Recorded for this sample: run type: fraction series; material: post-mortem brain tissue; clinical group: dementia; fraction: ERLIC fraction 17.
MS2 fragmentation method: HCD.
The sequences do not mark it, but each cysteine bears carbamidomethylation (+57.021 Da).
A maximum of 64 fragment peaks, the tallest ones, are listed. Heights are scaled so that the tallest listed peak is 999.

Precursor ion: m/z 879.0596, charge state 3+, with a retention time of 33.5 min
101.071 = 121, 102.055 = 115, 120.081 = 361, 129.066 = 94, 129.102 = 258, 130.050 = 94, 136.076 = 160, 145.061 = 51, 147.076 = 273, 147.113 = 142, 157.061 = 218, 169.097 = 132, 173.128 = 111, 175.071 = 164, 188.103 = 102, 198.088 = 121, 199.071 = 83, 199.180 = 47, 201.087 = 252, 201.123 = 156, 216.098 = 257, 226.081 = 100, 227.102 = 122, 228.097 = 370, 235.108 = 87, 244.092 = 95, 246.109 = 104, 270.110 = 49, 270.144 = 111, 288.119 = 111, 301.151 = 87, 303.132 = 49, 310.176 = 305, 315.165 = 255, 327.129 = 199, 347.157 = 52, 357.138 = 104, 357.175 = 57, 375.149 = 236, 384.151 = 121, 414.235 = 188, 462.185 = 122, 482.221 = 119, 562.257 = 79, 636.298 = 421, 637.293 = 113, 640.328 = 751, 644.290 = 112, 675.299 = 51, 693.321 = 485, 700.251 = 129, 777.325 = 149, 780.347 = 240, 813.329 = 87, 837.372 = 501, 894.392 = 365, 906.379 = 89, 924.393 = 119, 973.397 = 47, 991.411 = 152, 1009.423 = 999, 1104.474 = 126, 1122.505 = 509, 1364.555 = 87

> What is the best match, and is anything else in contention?
SSAESSLDFSQSSSLLN[+0.9840]GGSGPGGDYK
Est. probability: 99%

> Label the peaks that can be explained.
101.071 Q immonium; 102.055 E immonium; 120.081 F immonium; 129.102 y1-18; 136.076 Y immonium; 145.061 int(GS); 147.076 a2; 147.113 y1; 157.061 b2-18; 173.128 int(SL-28); 175.071 b2; 188.103 int(SQ-28); 198.088 int(SQ-18); 201.087 int(AE); 201.123 int(SL); 216.098 int(SQ); 228.097 b3-18; 235.108 int(FS); 246.109 b3; 270.110 int(SAE-18); 288.119 int(SAE); 303.132 int(SQS); 310.176 y2; 327.129 int(PGGD); 347.157 a4; 357.138 b4-18; 375.149 b4; 462.185 b5; 482.221 y4; 636.298 y6; 644.290 b7-18; 693.321 y7; 777.325 b8; 780.347 y8; 837.372 y9; 894.392 y10; 906.379 b9-18; 924.393 b9; 991.411 y11-18; 1009.423 y11; 1122.505 y12

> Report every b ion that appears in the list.
b2, b3, b4, b5, b8 and b9.

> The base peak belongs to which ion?
It is y11 at m/z 1009.423: the last 11 residues (NGGSGPGGDYK), charge 1+.

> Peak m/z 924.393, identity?
Peak m/z 924.393 -> b9: the first 9 residues (SSAESSLDF), charge 1+.

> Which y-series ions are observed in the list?
y1, y2, y4, y6, y7, y8, y9, y10, y11 and y12.